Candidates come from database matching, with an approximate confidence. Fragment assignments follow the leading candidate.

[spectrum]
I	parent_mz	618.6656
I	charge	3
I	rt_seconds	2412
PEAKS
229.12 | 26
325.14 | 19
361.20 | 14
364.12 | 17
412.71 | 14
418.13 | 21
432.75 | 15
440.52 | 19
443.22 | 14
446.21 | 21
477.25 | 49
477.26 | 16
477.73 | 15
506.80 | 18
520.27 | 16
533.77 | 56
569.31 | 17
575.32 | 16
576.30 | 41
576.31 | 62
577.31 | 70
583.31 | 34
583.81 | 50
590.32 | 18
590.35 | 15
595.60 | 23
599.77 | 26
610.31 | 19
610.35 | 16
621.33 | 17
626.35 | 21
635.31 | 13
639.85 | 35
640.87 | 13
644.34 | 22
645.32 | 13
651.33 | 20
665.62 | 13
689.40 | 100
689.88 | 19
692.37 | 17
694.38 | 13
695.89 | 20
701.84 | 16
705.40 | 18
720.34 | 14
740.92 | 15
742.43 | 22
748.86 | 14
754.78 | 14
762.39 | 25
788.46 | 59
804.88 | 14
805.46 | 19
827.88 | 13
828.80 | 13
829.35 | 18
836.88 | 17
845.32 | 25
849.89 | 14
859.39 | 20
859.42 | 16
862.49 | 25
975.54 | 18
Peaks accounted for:
477.25 y5
576.31 y6 +V
689.40 y7 +L
788.46 y8 +V
640.87 y12^2
446.21 b4
412.71 b7^2 +QIH
533.77 b9^2 +EI
583.31 b10^2 +V
639.85 b11^2 +L
506.80 y10-H2O^2
575.32 y11-H2O^2
695.89 y13-H2O^2
Possible identities:
1) MDKAQIHEIVLVGGSTR	90%
PTMs: none
Formula: C79H136N24O25S
Precursor error: -4.3 ppm
Bonds covered: 7 of 16
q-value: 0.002
Neutral mass: 1852.975 Da
Residues the ladder does not order: M1-A4, I6-H7, E8-I9, G13-R17

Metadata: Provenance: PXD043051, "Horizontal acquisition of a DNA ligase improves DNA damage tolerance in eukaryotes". Sample from Adineta vaga. Conditions of this sample: material: whole animal soluble protein extract. enzyme=trypsin. The instrument in this experiment was timsTOF Pro.